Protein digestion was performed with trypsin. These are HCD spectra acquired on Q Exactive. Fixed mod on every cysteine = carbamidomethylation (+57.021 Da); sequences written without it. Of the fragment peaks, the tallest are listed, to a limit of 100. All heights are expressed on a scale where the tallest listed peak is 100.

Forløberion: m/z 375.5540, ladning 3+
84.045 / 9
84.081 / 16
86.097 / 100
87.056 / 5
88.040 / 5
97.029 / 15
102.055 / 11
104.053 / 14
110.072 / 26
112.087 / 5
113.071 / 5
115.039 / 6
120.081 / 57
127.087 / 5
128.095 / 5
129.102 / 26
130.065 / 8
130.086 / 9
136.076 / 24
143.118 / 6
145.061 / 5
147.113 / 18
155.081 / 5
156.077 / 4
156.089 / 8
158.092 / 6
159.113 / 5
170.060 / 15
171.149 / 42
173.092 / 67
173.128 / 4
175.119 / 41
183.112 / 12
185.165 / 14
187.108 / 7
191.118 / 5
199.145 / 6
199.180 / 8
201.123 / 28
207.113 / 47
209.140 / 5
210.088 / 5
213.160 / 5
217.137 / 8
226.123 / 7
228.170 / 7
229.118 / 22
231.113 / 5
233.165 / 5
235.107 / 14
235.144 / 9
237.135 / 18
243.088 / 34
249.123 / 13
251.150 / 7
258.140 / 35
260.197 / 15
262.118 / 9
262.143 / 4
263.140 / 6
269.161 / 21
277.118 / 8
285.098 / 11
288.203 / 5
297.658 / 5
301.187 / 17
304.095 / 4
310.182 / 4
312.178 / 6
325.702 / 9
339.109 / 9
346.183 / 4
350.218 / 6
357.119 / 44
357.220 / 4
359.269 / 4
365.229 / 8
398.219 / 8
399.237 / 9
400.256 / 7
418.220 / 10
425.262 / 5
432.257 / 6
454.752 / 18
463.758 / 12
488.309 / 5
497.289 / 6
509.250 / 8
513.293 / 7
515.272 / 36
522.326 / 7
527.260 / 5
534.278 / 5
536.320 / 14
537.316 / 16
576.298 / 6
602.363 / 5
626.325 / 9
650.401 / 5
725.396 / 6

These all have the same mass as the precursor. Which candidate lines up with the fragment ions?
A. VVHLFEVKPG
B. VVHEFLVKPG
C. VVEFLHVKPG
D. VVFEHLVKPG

Option: C; peptide: VVEFLHVKPG.

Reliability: 99%
Ion assignments: y2 +PG at 173.092, y3 +K at 301.187, y4 +V at 400.256, y5 +H at 537.316, y5^2+ at 269.161, y6 +L at 650.401, y6^2+ at 325.702, y7^2+ +F at 399.237, y8^2+ +E at 463.758, y9^2+ +V at 513.293, b2 +VV at 199.145, b6 at 725.396, y2-H2O at 155.081, y8-H2O^2+ at 454.752, a2 at 171.149, int. LHV at 350.218, int. HVK at 365.229, int. FLH at 398.219, int. FLHV at 497.289, int. EFLH at 527.260, imm(E-H2O) at 84.045, imm(K-NH3) at 84.081, imm(L/I) at 86.097, imm(E) at 102.055, imm(H) at 110.072, imm(F) at 120.081